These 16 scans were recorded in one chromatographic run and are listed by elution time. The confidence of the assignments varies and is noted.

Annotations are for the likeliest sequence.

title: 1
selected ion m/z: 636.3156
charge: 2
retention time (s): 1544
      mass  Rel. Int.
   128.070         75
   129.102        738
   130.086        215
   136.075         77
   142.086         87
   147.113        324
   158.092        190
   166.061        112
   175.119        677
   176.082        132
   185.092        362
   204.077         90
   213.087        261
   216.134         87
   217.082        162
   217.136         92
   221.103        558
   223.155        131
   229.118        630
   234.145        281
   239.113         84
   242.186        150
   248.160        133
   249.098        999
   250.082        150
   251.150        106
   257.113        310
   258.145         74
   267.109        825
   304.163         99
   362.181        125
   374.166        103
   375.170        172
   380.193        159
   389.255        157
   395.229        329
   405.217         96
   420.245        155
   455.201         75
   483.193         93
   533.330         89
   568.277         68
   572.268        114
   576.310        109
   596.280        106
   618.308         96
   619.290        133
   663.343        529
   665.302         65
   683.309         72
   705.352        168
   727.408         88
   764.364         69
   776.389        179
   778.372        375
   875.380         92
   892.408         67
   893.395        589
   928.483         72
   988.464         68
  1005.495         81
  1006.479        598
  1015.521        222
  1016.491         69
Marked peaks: y1 at 147.113 | y2 at 234.145 | y4 at 420.245 | y5 at 533.330 | y7 at 727.408 | y9 at 928.483 | y10 at 1015.521 | b1 at 128.070 | b2 at 257.113 | y1-H2O at 129.102 | y1-NH3 at 130.086 | y2-H2O at 216.134 | a2 at 229.118
Proposed peptide: [Delta:H(2)C(2)]-TESSNGHLSVSK
Certainty: very likely
Monoisotopic mass: 1270.6153 Da
Precursor mass error: +1.0 ppm

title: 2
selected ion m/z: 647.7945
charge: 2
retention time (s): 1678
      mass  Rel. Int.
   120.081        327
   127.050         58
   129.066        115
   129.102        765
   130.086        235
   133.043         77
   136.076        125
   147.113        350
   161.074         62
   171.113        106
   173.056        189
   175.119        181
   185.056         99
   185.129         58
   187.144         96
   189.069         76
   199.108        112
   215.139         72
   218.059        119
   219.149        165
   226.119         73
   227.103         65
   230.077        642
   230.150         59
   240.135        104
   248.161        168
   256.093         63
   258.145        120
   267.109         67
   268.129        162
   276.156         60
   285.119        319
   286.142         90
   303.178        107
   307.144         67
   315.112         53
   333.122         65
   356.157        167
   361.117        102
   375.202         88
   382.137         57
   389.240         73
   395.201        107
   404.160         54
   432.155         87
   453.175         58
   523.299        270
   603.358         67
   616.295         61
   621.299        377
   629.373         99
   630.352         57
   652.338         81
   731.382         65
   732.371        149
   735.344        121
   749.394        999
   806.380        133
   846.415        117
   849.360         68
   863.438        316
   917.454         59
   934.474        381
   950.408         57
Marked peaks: y1 at 147.113 | y4 at 523.299 | y5 at 652.338 | y6 at 749.394 | y6²⁺ at 375.202 | y7 at 863.438 | y8 at 934.474 | b2 at 173.056 | b3 at 230.077 | b4 at 361.117 | b5 at 432.155 | y1-H2O at 129.102 | y1-NH3 at 130.086 | y6-H2O at 731.382 | y6-NH3 at 732.371 | y7-NH3 at 846.415 | y8-NH3 at 917.454 | a4 at 333.122 | a5 at 404.160 | int GM-CO at 161.074 | int GM at 189.069 | int PE-CO at 199.108 | int PE at 227.103 | imm. Y at 136.076
Proposed peptide: N[Deamidated]GGMANPEGYRK
Certainty: near certain
Monoisotopic mass: 1293.5772 Da
Precursor mass error: -2.1 ppm

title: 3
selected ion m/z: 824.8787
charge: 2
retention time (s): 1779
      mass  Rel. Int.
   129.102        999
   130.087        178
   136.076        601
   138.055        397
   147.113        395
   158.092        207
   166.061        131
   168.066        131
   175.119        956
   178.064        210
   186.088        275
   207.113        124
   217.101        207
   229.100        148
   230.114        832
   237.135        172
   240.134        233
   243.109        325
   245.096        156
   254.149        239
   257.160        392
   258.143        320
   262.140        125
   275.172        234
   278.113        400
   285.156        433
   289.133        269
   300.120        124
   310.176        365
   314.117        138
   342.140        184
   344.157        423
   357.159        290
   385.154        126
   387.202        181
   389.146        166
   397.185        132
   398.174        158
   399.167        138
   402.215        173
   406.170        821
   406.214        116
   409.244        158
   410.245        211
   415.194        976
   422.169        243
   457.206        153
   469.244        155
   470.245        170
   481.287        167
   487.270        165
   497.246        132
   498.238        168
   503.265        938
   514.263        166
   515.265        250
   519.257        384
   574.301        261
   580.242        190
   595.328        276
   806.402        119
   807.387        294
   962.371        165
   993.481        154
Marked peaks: y1 at 147.113 | y2 at 275.172 | y3 at 406.214 | y4 at 503.265 | y5 at 574.301 | b9 at 962.371 | y1-H2O at 129.102 | y1-NH3 at 130.087 | y2-H2O at 257.160 | y2-NH3 at 258.143 | b3-H2O at 300.120
Proposed peptide: SSE[Methyl]KDDGNDIAPMQK
Certainty: long shot

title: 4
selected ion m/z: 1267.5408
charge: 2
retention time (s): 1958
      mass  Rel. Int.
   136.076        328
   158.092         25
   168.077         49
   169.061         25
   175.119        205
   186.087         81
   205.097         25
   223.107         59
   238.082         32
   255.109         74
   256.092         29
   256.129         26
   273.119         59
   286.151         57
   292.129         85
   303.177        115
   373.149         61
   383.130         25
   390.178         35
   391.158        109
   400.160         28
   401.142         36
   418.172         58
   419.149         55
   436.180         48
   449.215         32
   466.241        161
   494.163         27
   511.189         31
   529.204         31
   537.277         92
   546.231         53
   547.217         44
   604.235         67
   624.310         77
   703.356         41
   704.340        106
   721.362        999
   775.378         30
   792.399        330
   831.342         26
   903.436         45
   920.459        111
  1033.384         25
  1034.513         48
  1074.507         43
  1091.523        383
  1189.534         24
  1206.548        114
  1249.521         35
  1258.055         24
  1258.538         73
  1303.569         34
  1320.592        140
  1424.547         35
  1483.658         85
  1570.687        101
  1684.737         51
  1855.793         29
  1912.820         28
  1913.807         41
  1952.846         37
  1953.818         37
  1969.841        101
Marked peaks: y1 at 175.119 | y2 at 303.177 | y3 at 466.241 | y4 at 537.277 | y5 at 624.310 | y6 at 721.362 | y7 at 792.399 | y8 at 920.459 | y10 at 1091.523 | y11 at 1206.548 | y12 at 1320.592 | y13 at 1483.658 | y14 at 1570.687 | y15 at 1684.737 | y17 at 1855.793 | y18 at 1912.820 | y19 at 1969.841 | b2 at 186.087 | b3 at 273.119 | b4 at 436.180 | y2-NH3 at 286.151 | y3-NH3 at 449.215 | y6-H2O at 703.356 | y6-NH3 at 704.340 | y7-NH3 at 775.378 | y8-NH3 at 903.436 | y12-NH3 at 1303.569 | b2-H2O at 168.077 | b2-NH3 at 169.061 | b3-H2O at 255.109 | b3-NH3 at 256.092 | b4-H2O at 418.172 | b5-H2O at 546.231 | b5-NH3 at 547.217 | b6-NH3 at 604.235 | b9-H2O at 831.342 | b14-H2O at 1424.547 | a2 at 158.092 | int APS at 256.129 | int YQ at 292.129 | int GNNS at 373.149 | int NDGN at 401.142 | imm. Y at 136.076
Proposed peptide: QGSYQGGGNNSYNDGNQAPSAYQR isolated at M+1
Certainty: near certain
Monoisotopic mass: 2532.0650 Da

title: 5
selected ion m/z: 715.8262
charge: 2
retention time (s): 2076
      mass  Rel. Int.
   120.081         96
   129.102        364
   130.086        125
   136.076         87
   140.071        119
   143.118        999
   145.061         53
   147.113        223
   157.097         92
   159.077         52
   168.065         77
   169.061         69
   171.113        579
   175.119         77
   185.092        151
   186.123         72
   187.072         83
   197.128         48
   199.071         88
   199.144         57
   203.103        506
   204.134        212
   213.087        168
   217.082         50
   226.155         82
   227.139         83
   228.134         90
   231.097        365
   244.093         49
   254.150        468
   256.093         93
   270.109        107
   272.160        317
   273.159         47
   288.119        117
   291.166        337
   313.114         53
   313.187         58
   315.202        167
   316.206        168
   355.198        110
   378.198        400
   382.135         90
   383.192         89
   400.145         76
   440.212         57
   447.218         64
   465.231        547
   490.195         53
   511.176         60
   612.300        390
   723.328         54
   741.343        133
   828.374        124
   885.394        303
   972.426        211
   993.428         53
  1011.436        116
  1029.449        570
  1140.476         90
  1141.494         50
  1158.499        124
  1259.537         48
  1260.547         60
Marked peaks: y1 at 147.113 | y2 at 204.134 | y3 at 291.166 | y4 at 378.198 | y5 at 465.231 | y6 at 612.300 | y7 at 741.343 | y8 at 828.374 | y9 at 885.394 | y10 at 972.426 | y11 at 1029.449 | y12 at 1158.499 | y13 at 1259.537 | b2 at 171.113 | b3 at 272.160 | y1-H2O at 129.102 | y1-NH3 at 130.086 | y2-H2O at 186.123 | y3-H2O at 273.159 | y5-H2O at 447.218 | y7-H2O at 723.328 | y11-H2O at 1011.436 | y12-H2O at 1140.476 | b3-H2O at 254.150 | b4-H2O at 383.192 | b5-H2O at 440.212 | a2 at 143.118 | int GS at 145.061 | int EG-CO at 159.077 | int EG-H2O at 169.061 | int EG at 187.072 | int SE-H2O at 199.071 | int TE-CO at 203.103 | int TE-H2O at 213.087 | int SE at 217.082 | int TE at 231.097 | int TEG-H2O at 270.109 | int TEG at 288.119 | imm. F at 120.081 | y13 iso1 at 1260.547
Proposed peptide: GLTEGSGSEFSSSGK isolated at M+1
Certainty: near certain
Monoisotopic mass: 1428.6369 Da

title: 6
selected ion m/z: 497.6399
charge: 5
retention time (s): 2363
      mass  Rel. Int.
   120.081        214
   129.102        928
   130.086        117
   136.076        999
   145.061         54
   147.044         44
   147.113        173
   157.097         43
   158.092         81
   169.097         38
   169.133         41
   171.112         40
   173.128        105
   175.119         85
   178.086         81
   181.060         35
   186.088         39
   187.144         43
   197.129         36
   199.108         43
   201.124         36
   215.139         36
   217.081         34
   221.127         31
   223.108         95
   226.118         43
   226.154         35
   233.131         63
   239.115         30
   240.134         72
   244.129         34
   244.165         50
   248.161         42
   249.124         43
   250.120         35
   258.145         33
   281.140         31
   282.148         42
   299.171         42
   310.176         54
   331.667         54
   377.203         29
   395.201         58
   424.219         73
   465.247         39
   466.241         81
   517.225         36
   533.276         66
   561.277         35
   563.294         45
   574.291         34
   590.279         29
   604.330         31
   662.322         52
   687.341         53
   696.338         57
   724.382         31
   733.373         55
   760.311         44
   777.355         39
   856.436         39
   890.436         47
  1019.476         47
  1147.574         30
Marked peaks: y1 at 147.113 | y2 at 310.176 | y3 at 424.219 | y4 at 561.277 | y4²⁺ at 281.140 | y5 at 662.322 | y5²⁺ at 331.667 | y6 at 777.355 | y7 at 890.436 | y8 at 1019.476 | y9 at 1147.574 | y9²⁺ at 574.291 | y1-H2O at 129.102 | y1-NH3 at 130.086 | a2 at 223.108 | int SGV-H2O at 226.118 | int SGV at 244.129 | imm. Y at 136.076
Proposed peptide: YSGVGSEKDQDAVKELDTHNYK isolated at M+1
Certainty: very likely
Monoisotopic mass: 2482.1612 Da

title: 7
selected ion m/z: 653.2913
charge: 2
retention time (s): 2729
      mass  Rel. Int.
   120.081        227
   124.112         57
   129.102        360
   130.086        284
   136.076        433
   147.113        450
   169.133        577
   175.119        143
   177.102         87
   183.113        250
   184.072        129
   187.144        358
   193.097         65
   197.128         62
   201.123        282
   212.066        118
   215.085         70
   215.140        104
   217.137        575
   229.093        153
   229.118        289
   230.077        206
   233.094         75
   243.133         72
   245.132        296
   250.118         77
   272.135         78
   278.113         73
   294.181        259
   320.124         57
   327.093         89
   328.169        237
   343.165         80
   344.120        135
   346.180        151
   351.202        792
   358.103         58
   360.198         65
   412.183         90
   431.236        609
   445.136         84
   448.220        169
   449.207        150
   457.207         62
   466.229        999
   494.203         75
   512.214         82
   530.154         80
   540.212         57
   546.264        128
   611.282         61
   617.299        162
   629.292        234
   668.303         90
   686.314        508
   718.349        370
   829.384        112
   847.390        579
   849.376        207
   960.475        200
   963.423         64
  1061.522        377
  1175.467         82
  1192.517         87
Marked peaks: y1 at 147.113 | y2 at 294.181 | y3 at 351.202 | y4 at 466.229 | y5 at 629.292 | y6 at 686.314 | y7 at 849.376 | y8 at 963.423 | b2 at 229.118 | b4 at 457.207 | y1-H2O at 129.102 | y1-NH3 at 130.086 | y4-H2O at 448.220 | y4-NH3 at 449.207 | y10-NH3 at 1175.467 | a2 at 201.123 | int N[Deamidated]GF at 320.124 | int DNN at 344.120 | imm. F at 120.081 | imm. Y at 136.076
Proposed peptide: IDNNYGYN[Deamidated]GFK
Certainty: near certain
Monoisotopic mass: 1304.5673 Da
Precursor mass error: +0.5 ppm

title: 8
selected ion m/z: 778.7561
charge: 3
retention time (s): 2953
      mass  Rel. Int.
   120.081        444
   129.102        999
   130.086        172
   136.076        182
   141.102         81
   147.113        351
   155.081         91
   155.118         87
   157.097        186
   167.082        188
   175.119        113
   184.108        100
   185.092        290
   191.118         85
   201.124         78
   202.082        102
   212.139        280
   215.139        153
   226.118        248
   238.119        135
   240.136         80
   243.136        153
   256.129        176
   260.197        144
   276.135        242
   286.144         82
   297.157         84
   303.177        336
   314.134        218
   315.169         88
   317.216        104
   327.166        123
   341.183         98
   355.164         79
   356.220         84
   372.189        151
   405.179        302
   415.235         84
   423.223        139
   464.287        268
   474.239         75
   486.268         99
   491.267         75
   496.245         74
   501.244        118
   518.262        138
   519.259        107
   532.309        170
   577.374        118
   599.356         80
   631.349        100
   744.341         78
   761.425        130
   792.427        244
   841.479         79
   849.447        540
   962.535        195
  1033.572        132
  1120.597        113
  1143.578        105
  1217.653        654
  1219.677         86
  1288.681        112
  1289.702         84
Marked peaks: y1 at 147.113 | y2 at 260.197 | y3 at 317.216 | y5 at 532.309 | y7 at 792.427 | y8 at 849.447 | y9 at 962.535 | y10 at 1033.572 | y11 at 1120.597 | y12 at 1217.653 | y13 at 1288.681 | b2 at 276.135 | b3 at 405.179 | b4 at 518.262 | b5 at 631.349 | y1-H2O at 129.102 | y1-NH3 at 130.086 | b2-CH4SO at 212.139 | b3-CH4SO at 341.183 | b4-NH3 at 501.244 | int APS-H2O at 238.119 | int APS at 256.129 | int APSA at 327.166 | int EII at 356.220 | imm. Y at 136.076
Proposed peptide: M[Oxidation]KEIIATNKAPSAIGPYSQGIK isolated at M+1
Certainty: near certain
Monoisotopic mass: 2332.2461 Da

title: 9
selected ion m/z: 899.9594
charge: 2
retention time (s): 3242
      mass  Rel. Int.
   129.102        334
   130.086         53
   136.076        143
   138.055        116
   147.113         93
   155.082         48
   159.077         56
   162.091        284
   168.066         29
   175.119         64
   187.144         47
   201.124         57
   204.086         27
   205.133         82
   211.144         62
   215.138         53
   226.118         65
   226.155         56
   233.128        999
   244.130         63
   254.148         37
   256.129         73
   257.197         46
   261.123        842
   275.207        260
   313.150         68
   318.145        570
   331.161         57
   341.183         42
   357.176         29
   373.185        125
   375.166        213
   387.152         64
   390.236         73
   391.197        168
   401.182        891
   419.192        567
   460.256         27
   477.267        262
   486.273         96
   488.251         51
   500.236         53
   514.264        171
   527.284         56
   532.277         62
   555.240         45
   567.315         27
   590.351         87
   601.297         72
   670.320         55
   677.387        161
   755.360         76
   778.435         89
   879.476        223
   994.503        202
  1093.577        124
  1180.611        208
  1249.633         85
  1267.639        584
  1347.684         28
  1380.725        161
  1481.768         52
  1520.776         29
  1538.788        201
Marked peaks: y1 at 147.113 | y2 at 275.207 | y3 at 390.236 | y4 at 477.267 | y5 at 590.351 | y6 at 677.387 | y7 at 778.435 | y8 at 879.476 | y9 at 994.503 | y10 at 1093.577 | y11 at 1180.611 | y12 at 1267.639 | y13 at 1380.725 | y14 at 1481.768 | y15 at 1538.788 | b2 at 261.123 | b3 at 318.145 | b4 at 419.192 | b5 at 532.277 | y1-H2O at 129.102 | y1-NH3 at 130.086 | y2-H2O at 257.197 | y12-H2O at 1249.633 | y15-H2O at 1520.776 | b4-H2O at 401.182 | b5-H2O at 514.264 | b6-H2O at 601.297 | a1 at 162.091 | a2 at 233.128 | a4 at 391.197 | int GT at 159.077 | int TI-CO at 187.144 | int IS at 201.124 | int TI at 215.138 | int DK at 244.130 | int SDK-H2O at 313.150 | int SDK at 331.161 | imm. Y at 136.076
Proposed peptide: [Delta:H(2)C(2)]-YAGTISSVDTTSISDKK
Certainty: very likely
Monoisotopic mass: 1797.8996 Da
Precursor mass error: +2.6 ppm

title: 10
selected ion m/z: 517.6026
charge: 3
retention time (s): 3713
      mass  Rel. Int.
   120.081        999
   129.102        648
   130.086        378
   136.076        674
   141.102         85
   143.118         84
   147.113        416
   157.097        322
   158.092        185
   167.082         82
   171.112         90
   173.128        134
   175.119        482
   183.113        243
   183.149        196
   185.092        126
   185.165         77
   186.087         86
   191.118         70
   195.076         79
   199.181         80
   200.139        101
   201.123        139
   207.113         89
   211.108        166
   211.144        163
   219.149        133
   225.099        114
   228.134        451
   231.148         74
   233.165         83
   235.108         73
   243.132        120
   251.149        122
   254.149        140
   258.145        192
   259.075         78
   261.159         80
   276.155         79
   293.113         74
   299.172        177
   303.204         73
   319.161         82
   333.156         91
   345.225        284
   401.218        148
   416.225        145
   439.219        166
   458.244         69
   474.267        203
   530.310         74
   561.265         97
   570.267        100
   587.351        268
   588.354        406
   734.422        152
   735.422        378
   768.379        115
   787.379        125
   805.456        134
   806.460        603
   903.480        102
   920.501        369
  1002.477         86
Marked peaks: y1 at 147.113 | y2 at 276.155 | y3 at 439.219 | y6 at 768.379 | y8 at 1002.477 | y9²⁺ at 570.267 | b2 at 185.092 | y1-H2O at 129.102 | y1-NH3 at 130.086 | y2-H2O at 258.145 | y3-H2O²⁺ at 211.108 | y9-H2O²⁺ at 561.265 | b2-H2O at 167.082 | b5-H2O at 530.310 | a2 at 157.097 | imm. F at 120.081 | imm. Y at 136.076
Proposed peptide: SPLIHSFSLEYEK isolated at M+1
Certainty: near certain
Monoisotopic mass: 1548.7824 Da

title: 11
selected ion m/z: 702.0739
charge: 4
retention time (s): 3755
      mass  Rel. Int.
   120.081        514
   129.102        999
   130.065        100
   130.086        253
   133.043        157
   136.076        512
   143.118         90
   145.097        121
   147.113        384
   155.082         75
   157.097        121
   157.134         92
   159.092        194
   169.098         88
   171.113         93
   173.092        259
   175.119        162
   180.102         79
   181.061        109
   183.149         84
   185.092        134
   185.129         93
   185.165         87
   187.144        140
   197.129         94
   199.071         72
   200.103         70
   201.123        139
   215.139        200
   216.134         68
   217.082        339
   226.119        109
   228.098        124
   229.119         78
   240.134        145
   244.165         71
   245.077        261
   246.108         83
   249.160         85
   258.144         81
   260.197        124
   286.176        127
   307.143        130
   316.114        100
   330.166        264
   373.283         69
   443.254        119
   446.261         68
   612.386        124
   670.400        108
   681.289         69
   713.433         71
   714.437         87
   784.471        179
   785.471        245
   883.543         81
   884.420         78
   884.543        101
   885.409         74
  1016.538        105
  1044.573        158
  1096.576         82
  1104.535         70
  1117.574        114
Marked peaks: y1 at 147.113 | y6 at 681.289 | b2 at 245.077 | b3 at 316.114 | y1-H2O at 129.102 | y1-NH3 at 130.086 | y2-H2O at 216.134 | a2 at 217.082 | int ASS-H2O at 228.098 | int ASS at 246.108 | imm. F at 120.081 | imm. C(cam) at 133.043 | imm. W at 159.092
Proposed peptide: DEAEKIAQFTSKDFWTSHC[Carbamidomethyl]EASSK isolated at M+3
Certainty: toss-up

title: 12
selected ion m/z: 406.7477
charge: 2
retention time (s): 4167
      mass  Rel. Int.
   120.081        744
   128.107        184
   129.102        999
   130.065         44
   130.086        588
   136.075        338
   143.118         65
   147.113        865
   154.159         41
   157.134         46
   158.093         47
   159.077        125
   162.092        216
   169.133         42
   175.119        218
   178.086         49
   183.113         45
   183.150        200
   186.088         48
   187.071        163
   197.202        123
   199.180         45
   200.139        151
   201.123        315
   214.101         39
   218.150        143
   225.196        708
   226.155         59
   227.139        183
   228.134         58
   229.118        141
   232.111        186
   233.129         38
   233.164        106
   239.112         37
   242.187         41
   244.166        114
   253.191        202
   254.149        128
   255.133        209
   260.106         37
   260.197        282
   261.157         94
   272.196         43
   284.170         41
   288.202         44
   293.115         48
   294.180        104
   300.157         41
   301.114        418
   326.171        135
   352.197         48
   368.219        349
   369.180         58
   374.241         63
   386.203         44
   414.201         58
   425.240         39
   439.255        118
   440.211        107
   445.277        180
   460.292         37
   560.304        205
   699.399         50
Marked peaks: y1 at 147.113 | y2 at 260.197 | y3 at 374.241 | y4 at 445.277 | y5 at 560.304 | b2 at 253.191 | b3 at 368.219 | b4 at 439.255 | y1-H2O at 129.102 | y1-NH3 at 130.086 | y2-H2O at 242.187 | a2 at 225.196 | int LDA at 300.157 | int DAN at 301.114 | int LDAN at 414.201
Proposed peptide: [Delta:H(2)C(2)]-ILDANIK
Certainty: very likely
Monoisotopic mass: 811.4804 Da
Precursor mass error: +0.6 ppm

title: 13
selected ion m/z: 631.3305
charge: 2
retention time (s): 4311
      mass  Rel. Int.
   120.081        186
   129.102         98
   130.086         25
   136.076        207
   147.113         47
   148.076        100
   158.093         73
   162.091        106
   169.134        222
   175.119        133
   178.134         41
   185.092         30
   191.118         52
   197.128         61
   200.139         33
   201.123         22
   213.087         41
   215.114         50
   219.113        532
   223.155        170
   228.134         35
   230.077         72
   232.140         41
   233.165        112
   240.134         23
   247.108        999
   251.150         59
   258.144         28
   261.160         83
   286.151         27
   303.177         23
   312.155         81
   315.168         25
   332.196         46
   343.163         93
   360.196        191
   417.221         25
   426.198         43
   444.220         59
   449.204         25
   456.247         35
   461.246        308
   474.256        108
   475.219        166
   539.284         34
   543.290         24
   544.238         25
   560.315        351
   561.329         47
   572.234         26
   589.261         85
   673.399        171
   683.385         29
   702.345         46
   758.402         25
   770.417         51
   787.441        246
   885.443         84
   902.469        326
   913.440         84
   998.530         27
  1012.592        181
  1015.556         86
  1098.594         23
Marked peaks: y1 at 175.119 | y2 at 232.140 | y3 at 303.177 | y5 at 461.246 | y6 at 560.315 | y7 at 673.399 | y8 at 787.441 | y10 at 1015.556 | b2 at 247.108 | b4 at 475.219 | b5 at 589.261 | b6 at 702.345 | b8 at 902.469 | y1-NH3 at 158.093 | y2-NH3 at 215.114 | y3-NH3 at 286.151 | y5-NH3 at 444.220 | y6-NH3 at 543.290 | y8-NH3 at 770.417 | y10-NH3 at 998.530 | b5-NH3 at 572.234 | b8-NH3 at 885.443 | a1 at 162.091 | a2 at 219.113 | a3 at 332.196 | int NL-CO at 200.139 | int VT at 201.123 | int NL at 228.134 | int DN at 230.077 | int VTG-H2O at 240.134 | int VTG at 258.144 | int IDN at 343.163 | int IDNL at 456.247 | imm. Y at 136.076
Proposed peptide: [Delta:H(2)C(2)]-YGIDNLVTGAGR
Certainty: likely

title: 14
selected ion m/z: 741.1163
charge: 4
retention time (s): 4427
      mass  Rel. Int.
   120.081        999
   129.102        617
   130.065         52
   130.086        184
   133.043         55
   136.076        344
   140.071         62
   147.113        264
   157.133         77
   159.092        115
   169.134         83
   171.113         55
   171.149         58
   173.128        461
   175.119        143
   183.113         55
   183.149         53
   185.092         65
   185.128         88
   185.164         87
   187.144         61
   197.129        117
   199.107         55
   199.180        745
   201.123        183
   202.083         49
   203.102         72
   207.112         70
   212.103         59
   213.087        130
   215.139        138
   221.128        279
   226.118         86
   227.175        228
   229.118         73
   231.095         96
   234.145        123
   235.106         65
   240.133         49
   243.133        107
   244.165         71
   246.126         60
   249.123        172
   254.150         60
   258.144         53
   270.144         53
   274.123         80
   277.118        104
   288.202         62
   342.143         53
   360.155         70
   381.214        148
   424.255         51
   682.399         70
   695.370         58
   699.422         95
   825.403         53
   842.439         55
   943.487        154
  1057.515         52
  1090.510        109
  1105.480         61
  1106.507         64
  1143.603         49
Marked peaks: y1 at 147.113 | y2 at 234.145 | y3 at 381.214 | y6 at 695.370 | y7 at 842.439 | y8 at 943.487 | y10 at 1143.603 | y19²⁺ at 1057.515 | b2 at 227.175 | y1-H2O at 129.102 | y1-NH3 at 130.086 | a2 at 199.180 | imm. F at 120.081
Proposed peptide: IIETFENNGSFAHNDKTVTFNSLFSK isolated at M+1
Certainty: very likely
Monoisotopic mass: 2959.4352 Da

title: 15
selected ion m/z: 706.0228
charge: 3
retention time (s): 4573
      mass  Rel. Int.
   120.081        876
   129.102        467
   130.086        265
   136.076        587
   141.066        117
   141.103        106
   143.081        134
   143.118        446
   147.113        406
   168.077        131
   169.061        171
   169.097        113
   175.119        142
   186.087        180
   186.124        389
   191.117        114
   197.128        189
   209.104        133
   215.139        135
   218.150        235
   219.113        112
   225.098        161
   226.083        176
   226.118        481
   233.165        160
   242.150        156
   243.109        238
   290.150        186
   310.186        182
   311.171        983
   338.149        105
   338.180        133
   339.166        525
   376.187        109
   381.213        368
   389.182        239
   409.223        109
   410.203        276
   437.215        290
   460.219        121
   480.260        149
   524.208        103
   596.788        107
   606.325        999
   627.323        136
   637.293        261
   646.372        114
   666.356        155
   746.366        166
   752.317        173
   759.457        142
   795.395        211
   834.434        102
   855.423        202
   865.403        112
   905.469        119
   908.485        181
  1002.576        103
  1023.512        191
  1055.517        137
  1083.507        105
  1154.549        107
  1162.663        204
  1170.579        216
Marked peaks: y1 at 147.113 | y2 at 218.150 | y3 at 381.213 | y5 at 606.325 | y7 at 834.434 | y8 at 905.469 | b2 at 186.087 | b3 at 243.109 | y1-H2O at 129.102 | y1-NH3 at 130.086 | y10-NH3 at 1154.549 | b2-H2O at 168.077 | b2-NH3 at 169.061 | b3-H2O at 225.098 | b3-NH3 at 226.083 | b4-H2O at 338.180 | b4-NH3 at 339.166 | b5-H2O at 409.223 | b5-NH3 at 410.203 | b6-H2O at 480.260 | b7-H2O at 627.323 | b11-H2O at 1055.517 | b12-H2O²⁺ at 596.788 | b15-H2O²⁺ at 746.366 | int AA at 143.081 | int AF-CO at 191.117 | int HA at 209.104 | int AF at 219.113 | int PQ at 226.118 | int GIA at 242.150 | int AAF at 290.150 | int FID at 376.187 | int PQY at 389.182 | int HALD at 437.215 | int PQYA at 460.219 | imm. F at 120.081 | imm. Y at 136.076
Proposed peptide: QGGIAAFIDAEHALDPQYAK isolated at M+1
Certainty: very likely
Monoisotopic mass: 2114.0433 Da

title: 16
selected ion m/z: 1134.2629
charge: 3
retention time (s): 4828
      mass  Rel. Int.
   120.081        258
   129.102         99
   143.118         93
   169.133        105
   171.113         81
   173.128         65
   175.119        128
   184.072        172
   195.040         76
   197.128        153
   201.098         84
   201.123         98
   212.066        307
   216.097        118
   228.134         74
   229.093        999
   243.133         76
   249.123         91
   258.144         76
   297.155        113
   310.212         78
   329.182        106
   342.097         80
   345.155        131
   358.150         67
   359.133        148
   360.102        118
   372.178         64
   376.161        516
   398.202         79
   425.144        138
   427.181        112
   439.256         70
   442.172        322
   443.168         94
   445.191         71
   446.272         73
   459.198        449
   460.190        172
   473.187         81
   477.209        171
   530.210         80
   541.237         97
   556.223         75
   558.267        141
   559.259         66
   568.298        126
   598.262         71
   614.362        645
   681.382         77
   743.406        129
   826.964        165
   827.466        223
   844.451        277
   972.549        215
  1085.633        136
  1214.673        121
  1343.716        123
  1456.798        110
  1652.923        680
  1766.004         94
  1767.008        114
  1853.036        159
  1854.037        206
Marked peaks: y1 at 175.119 | y4 at 446.272 | y6 at 614.362 | y7 at 743.406 | y8 at 844.451 | y9 at 972.549 | y10 at 1085.633 | y11 at 1214.673 | y12 at 1343.716 | y13 at 1456.798 | y15 at 1652.923 | y15²⁺ at 826.964 | y16 at 1766.004 | y17 at 1853.036 | b2 at 229.093 | b3 at 376.161 | b4 at 477.209 | b2-NH3 at 212.066 | b3-H2O at 358.150 | b3-NH3 at 359.133 | b4-H2O at 459.198 | b5-H2O at 558.267 | a2 at 201.098 | int GI-CO at 143.118 | int PV-CO at 169.133 | int GI at 171.113 | int TV-CO at 173.128 | int PV at 197.128 | int TV at 201.123 | int TN at 216.097 | int NL at 228.134 | int IE at 243.133 | int FT at 249.123 | int TVG at 258.144 | int LPV at 310.212 | int ITN at 329.182 | int EDD at 360.102 | int LEE at 372.178 | int PVLE at 439.256 | int DDIT at 445.191 | int IEDD at 473.187 | int PVLEE at 568.298 | int PVLEEI at 681.382 | imm. F at 120.081 | y15²⁺ iso1 at 827.466 | y16 iso1 at 1767.008 | y17 iso1 at 1854.037
Proposed peptide: NNFTVGIEDDITNLSLPVLEEIKTEPAGTIR isolated at M+2
Certainty: near certain
Monoisotopic mass: 3397.7617 Da

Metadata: This one is from Treponema denticola ATCC 35405. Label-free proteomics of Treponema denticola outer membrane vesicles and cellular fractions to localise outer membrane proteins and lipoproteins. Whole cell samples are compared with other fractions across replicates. The digesting enzyme was trypsin. Instrument used: Q Exactive.